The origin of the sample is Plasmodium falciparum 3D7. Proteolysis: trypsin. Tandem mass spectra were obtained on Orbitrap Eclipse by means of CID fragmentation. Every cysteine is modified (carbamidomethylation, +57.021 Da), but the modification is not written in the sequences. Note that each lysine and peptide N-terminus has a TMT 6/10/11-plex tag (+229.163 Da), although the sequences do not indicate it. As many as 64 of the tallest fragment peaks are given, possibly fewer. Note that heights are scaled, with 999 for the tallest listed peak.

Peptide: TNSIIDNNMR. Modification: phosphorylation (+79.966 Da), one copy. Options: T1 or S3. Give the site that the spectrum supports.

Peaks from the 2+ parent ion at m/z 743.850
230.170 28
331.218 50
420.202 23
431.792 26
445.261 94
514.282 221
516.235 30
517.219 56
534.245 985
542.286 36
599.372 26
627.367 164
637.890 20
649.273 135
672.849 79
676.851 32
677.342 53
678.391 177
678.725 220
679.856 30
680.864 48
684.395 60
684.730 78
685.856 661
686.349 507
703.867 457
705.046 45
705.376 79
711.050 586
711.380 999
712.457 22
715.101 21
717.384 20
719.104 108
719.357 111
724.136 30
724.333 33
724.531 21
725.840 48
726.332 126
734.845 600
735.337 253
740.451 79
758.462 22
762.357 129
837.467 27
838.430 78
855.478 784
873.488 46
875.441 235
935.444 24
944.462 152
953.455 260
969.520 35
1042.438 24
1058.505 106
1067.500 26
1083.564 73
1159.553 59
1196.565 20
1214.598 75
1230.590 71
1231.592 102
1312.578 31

The modification lies on S3, hence TNS[Phospho]IIDNNMR. The ion evidence from b1 at 331.218, b2 at 445.261 and y8 at 1042.438 matches a modified S3 and not a modification on T1.

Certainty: confident
Peak identities:
* 420.20 = y3
* 534.25 = y4
* 649.27 = y5
* 762.36 = y6
* 875.44 = y7
* 1042.44 = y8
* 331.22 = b1
* 445.26 = b2
* 838.43 = b5
* 953.46 = b6
* 1067.50 = b7
* 1312.58 = b9
* 516.24 = y4-H2O
* 517.22 = y4-NH3
* 944.46 = y8-H3PO4
* 1058.51 = y9-H3PO4
* 514.28 = b3-H3PO4
* 627.37 = b4-H3PO4
* 740.45 = b5-H3PO4
* 855.48 = b6-H3PO4
* 935.44 = b6-H2O
* 969.52 = b7-H3PO4
* 1083.56 = b8-H3PO4
* 1214.60 = b9-H3PO4
* 734.85 = precursor-H2O^2
* 735.34 = precursor-NH3^2
* 230.17 = cleaved tag